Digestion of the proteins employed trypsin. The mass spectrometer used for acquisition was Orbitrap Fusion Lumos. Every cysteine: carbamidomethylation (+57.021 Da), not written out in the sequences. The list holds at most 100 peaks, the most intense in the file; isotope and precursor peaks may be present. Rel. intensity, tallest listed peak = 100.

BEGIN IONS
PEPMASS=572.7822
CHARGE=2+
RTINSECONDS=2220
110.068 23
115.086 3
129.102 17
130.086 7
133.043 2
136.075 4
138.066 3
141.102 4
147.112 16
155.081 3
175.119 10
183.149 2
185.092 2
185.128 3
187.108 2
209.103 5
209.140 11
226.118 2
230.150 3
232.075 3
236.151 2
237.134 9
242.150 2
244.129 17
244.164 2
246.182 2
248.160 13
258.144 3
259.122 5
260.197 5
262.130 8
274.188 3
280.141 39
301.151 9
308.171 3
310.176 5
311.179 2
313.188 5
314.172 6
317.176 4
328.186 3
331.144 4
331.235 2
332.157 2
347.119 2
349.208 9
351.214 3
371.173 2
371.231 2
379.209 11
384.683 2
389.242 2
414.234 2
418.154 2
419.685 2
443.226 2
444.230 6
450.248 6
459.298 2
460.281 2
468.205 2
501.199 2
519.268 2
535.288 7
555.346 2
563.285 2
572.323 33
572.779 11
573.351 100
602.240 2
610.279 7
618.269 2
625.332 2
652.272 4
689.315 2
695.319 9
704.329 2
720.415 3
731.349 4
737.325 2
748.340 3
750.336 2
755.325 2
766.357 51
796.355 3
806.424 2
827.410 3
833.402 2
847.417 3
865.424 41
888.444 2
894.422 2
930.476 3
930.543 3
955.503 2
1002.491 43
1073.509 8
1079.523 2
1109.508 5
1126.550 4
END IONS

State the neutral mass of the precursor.
That works out to 1143.550 Da: (m/z − 1.00728) × 2.

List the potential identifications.
AAHVACWTTK
Assignment confidence: secure, 99%

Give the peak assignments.
766.357 is y6 | 1002.491 is y8 | 865.424 is y7 | 280.141 is b3 | 129.102 is y1-H2O | 147.112 is y1 | 248.160 is y2 | 572.779 is parent^2 | 379.209 is b4 | 209.140 is HV-CO internal | 237.134 is HV internal | 695.319 is y5 | 349.208 is y3 | 262.130 is b3-H2O | 1073.509 is y9 | 130.086 is y1-NH3 | 610.279 is b6 | 535.288 is y4 | 450.248 is b5 | 209.103 is AH internal | 331.144 is VAC internal | 847.417 is y7-H2O | 232.075 is AC internal | 308.171 is AHV internal | 351.214 is a4 | 230.150 is y2-H2O | 115.086 is a2 | 748.340 is y6-H2O | 796.355 is b7 | 347.119 is CW internal | 418.154 is ACW internal | 133.043 is imm(C(cam)) | 468.205 is HVAC internal